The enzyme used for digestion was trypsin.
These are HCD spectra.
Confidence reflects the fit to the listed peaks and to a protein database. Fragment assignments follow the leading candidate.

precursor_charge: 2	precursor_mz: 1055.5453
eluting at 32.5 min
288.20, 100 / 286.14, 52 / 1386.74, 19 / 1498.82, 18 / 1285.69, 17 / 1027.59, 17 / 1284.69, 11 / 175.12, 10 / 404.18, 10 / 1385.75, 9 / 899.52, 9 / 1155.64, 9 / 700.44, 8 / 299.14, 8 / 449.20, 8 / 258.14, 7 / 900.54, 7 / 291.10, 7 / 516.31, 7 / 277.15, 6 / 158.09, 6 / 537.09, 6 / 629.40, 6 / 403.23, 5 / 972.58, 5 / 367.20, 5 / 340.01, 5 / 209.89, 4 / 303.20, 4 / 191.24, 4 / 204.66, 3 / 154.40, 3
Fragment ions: 288.20 [y(2)], 286.14 [b(3)], 1498.82 [y(13)], 1027.59 [y(9)], 1284.69 [y(11)], 175.12 [y(1)], 1385.75 [y(12)], 899.52 [y(8)], 1155.64 [y(10)], 700.44 [y(6)], 449.20 [b(4)], 258.14 [a(3)], 516.31 [y(4)], 277.15 [internal-LY], 158.09 [y(1)-NH3], 629.40 [y(5)], 403.23 [y(3)]
Putative peptide: DGLYYLTEQQAQAILDLR
Estimated probability: 99%
Chemical formula: C94H148N24O31
Calculated mass: 2109.0742 Da
Mass error: +0.9 ppm
Matched intensity: 73%
Backbone bonds with an ion: 14 of 17
Neutral mass: 2109.076 Da
Residues whose order the peaks leave open: D1-L3, A11-Q12